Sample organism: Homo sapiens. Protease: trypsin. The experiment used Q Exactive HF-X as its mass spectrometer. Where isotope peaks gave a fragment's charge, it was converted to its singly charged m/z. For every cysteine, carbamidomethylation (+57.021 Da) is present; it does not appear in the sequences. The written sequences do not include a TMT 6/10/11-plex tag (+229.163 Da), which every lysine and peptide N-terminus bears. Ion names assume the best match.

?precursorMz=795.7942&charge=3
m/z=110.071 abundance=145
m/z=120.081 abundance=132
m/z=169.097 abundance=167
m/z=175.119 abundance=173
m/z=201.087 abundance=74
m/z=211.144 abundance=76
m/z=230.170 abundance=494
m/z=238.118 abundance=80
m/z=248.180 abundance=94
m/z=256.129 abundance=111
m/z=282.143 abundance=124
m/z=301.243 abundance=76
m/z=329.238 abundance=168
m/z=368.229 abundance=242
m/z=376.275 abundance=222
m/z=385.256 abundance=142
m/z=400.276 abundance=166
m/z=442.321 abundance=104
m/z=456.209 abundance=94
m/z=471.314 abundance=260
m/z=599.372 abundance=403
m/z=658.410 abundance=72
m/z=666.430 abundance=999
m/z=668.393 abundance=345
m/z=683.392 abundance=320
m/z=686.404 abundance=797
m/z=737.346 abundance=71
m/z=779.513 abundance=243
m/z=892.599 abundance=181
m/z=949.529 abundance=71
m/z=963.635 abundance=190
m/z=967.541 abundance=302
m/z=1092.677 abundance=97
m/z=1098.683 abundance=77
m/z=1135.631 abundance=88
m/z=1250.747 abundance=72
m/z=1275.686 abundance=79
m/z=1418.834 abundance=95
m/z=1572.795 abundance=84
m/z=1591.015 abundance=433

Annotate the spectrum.
ion	m/z
y(1)	175.119
y(3)	385.256
y(6)	666.430
y(7)	779.513
y(8)	892.599
y(9)	963.635
y(10)	1092.677
y(12)	1250.747
y(14)	1418.834
b(1)	329.238
b(2)	400.276
b(3)	471.314
b(4)	599.372
b(5)	686.404
b(8)	967.541
b(10)	1135.631
y(3)-NH3	368.229
b(5)-H2O	668.393
b(8)-H2O	949.529
b(12)-H2O	1275.686
a(1)	301.243
a(5)	658.410
internal PA	169.097
internal AE	201.087
internal LP	211.144
internal SPA-H2O	238.118
internal SPA	256.129
internal SPP	282.143
internal PASAE	456.209
tag ion	230.170

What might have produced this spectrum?
  VAAQSPPSPASAEALLPALPLR | secure, 99%

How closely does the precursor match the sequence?
Error -0.9 ppm vs. calculated m/z 795.7950.

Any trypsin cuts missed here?
No.

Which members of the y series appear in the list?
y1, y3, y6, y7, y8, y9, y10, y12 and y14.